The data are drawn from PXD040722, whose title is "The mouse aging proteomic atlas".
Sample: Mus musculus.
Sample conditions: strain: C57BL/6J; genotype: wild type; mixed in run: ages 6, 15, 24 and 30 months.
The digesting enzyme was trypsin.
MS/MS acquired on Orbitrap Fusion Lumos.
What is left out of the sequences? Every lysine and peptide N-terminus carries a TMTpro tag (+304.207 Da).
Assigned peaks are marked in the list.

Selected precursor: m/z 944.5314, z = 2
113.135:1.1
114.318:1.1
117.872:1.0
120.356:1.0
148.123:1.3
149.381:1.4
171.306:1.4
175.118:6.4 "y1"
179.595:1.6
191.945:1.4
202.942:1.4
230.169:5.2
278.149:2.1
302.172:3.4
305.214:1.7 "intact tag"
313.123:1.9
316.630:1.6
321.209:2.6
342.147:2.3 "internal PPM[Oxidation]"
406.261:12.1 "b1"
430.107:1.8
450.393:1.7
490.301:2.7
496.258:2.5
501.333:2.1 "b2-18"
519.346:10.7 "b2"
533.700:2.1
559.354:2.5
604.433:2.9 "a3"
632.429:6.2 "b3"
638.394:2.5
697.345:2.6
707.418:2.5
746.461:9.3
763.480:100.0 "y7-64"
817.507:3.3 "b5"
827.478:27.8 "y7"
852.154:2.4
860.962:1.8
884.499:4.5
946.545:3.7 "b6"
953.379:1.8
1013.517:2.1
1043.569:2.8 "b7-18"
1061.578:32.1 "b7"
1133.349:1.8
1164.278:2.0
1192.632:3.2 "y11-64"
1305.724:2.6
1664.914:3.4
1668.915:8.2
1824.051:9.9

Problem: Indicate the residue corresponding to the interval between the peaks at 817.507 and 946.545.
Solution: Taking the difference yields 129.038, in agreement with glutamate (E), residue mass 129.043.

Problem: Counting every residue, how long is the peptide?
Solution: Residues: 14.

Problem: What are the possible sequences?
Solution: TLINAEDPPM[Oxidation]IVVR
ID confidence: secure
Could also be: none close

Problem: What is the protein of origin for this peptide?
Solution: Ras GTPase-activating-like protein IQGAP1 (Iqgap1, Q9JKF1), residues 857 to 870.

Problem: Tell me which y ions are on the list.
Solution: y1 and y7.

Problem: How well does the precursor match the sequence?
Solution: theoretical_mz=944.5303; error=+1.2 ppm.

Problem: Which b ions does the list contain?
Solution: b1, b2, b3, b5, b6 and b7.